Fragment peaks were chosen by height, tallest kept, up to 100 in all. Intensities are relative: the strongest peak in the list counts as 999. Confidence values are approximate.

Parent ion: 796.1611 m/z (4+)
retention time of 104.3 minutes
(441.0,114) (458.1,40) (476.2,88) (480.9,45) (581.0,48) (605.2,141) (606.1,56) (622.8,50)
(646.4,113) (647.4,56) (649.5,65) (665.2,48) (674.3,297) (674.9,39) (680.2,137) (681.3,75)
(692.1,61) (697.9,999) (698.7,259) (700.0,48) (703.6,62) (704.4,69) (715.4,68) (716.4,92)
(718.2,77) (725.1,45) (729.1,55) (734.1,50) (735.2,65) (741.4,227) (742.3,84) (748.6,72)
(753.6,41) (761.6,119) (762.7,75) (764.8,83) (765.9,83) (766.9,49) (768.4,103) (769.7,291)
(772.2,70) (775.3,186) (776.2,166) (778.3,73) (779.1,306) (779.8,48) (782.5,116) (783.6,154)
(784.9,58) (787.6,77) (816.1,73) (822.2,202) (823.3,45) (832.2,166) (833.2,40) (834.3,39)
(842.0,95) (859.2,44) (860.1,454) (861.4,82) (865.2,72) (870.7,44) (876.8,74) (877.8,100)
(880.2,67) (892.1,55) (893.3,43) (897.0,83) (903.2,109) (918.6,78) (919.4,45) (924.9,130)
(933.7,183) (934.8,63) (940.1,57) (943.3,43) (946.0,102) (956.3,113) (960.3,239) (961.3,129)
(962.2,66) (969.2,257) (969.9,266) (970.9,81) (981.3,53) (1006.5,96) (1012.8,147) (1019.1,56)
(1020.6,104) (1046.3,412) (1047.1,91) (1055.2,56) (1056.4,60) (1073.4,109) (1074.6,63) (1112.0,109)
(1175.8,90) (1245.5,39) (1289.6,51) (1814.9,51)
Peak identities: y4-H2O 458.1 | y4 476.2 | y5 605.2 | y5 M+1 606.1 | y13^2 715.4 | y6 718.2 | y14^2 779.1 | y7 832.2 | y7 M+1 833.2 | b14^2 876.8 | b15-NH3^2 or b15-H2O^2 924.9 | b15^2 933.7 | y8 960.3 | y8 M+1 961.3 | b16^2 969.2 | b18-H2O^2 or b18-NH3^2 1046.3 | b18^2 1055.2 | y9-NH3 1056.4 | y9 1073.4 | y9 M+1 1074.6 | b19^2 1112.0 | b20^2 1175.8 | y11 1245.5 | y16 1814.9
Top candidate: [+57.0215]-IQLLEEELDRAQEQLATALQNLEEAEK
How sure: 35%
Competing matches: IQLLE[+57.0215]EELDRAQEQLATALQNLEEAEK [10%]; IQLLEE[+57.0215]ELDRAQEQLATALQNLEEAEK [10%]

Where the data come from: Digestion of the proteins employed trypsin. For these spectra the fragmentation method was CID. Expect fragment mass errors of up to 0.5 m/z.